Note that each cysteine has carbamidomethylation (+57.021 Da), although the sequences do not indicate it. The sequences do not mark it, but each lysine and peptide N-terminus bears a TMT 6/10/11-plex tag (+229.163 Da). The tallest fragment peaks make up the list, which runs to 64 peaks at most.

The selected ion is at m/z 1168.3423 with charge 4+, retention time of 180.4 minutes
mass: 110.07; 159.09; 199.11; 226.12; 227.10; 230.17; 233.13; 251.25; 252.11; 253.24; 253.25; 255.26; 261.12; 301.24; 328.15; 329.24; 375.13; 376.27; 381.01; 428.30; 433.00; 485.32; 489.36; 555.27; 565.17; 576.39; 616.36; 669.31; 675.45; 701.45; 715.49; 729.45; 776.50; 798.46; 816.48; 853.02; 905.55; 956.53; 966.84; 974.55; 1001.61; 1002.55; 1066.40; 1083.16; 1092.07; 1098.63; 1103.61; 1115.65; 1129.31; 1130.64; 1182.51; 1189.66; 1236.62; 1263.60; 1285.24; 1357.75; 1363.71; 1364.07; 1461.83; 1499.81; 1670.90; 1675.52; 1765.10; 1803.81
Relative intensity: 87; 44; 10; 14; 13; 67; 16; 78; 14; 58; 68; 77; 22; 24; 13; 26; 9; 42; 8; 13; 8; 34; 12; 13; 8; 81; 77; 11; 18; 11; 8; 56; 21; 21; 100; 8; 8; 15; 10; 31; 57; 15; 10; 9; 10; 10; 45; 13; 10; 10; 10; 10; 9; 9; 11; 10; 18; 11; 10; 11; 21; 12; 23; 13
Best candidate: VVGMLSWTPYINHDGQTLFCDVTHPETLNNPQTVSLK (confidence 0.90)
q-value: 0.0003
Source protein: Obscurin-RhoGEF (MGAL_10B050380, A0A8B6D3Z8)
Observed mass: 4669.340 Da
Order not fixed by the main ion series: P9-Y10, I11-N29, P31-Q32
Peaks accounted for: 816.48 -> b6, 110.07 -> imm. H, 576.39 -> y3, 616.36 -> b4, 230.17 -> intact tag, 1001.61 -> y7, 729.45 -> b5, 1103.61 -> b8, 159.09 -> imm. W, 376.27 -> y1, 485.32 -> b3, 329.24 -> b1, 301.24 -> a1, 261.12 -> internal PY, 776.50 -> y5, 798.46 -> b6-H2O, 675.45 -> y4, 1363.71 -> b10, 233.13 -> internal PY-CO, 1002.55 -> b7, 252.11 -> internal NH, 226.12 -> internal PQ, 1115.65 -> y8, 328.15 -> internal PET, 428.30 -> b2, 227.10 -> internal PE, 555.27 -> internal PETLN, 489.36 -> y2, 669.31 -> internal PETLNN, 701.45 -> a5, 1098.63 -> y8-NH3, 199.11 -> internal TP, 375.13 -> internal CDV

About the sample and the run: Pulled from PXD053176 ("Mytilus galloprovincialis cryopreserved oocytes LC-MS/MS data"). Sample species: Mytilus galloprovincialis. Sample conditions: material: oocytes; multiplexed conditions: seawater control, DMSO 1.5 M, ethylene glycol 1.5 M, each cryoprotectant with flash freezing or monitored slow freezing; fraction: 7. The proteins had been digested by trypsin. What were the spectra measured on? LTQ Orbitrap Elite.